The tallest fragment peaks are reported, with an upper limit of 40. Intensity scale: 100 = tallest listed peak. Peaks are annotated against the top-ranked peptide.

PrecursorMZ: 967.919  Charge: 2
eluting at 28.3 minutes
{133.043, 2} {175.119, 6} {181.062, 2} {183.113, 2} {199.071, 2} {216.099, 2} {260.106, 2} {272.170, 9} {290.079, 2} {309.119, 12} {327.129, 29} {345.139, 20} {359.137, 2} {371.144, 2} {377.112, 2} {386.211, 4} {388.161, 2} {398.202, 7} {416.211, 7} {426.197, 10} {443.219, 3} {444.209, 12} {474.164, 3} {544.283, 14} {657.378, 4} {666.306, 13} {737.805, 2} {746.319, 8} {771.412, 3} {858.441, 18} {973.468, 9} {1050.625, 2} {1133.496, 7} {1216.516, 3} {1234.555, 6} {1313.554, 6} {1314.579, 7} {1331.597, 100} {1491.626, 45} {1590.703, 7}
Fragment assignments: 1331.597 [y12], 1491.626 [y13], 327.129 [b3-H2O], 345.139 [b3], 858.441 [y8], 544.283 [y5], 666.306 [y12(2+)], 444.209 [b4], 426.197 [b4-H2O], 272.170 [y2], 973.468 [y9], 746.319 [y13(2+)], 1133.496 [y10], 1590.703 [y14], 1314.579 [y12-NH3], 416.211 [a4], 175.119 [y1], 1234.555 [y11], 386.211 [y3], 771.412 [y7], 474.164 [int(PTC[Carbamidomethyl]D)], 737.805 [y13-NH3(2+)], 260.106 [int(VC[Carbamidomethyl])], 359.137 [int(C[Carbamidomethyl]PT)], 377.112 [int(TC[Carbamidomethyl]D)], 216.099 [int(SQ)], 199.071 [b2-H2O], 133.043 [C(cam) immonium]
Rank 1: ESQVC[Carbamidomethyl]PTC[Carbamidomethyl]DSNLGTNPR (99%)
Chemical formula: C75H123N25O31S2 | Monoisotopic mass: 1933.8258 Da | Protein match: RING-type domain-containing protein (PANT1444_LOCUS15012, A0A7S0EYT2) | Protein positions: 228-244 | Protein's organism: Phaeocystis antarctica | Observed mass: 1933.823 Da | Order taken from the database: E1-Q3, N11-L12, G13-T14

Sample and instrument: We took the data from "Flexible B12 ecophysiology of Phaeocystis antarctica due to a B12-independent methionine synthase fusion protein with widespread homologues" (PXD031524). Sample: Phaeocystis antarctica. The digestion used trypsin. Spectra were acquired on Q Exactive.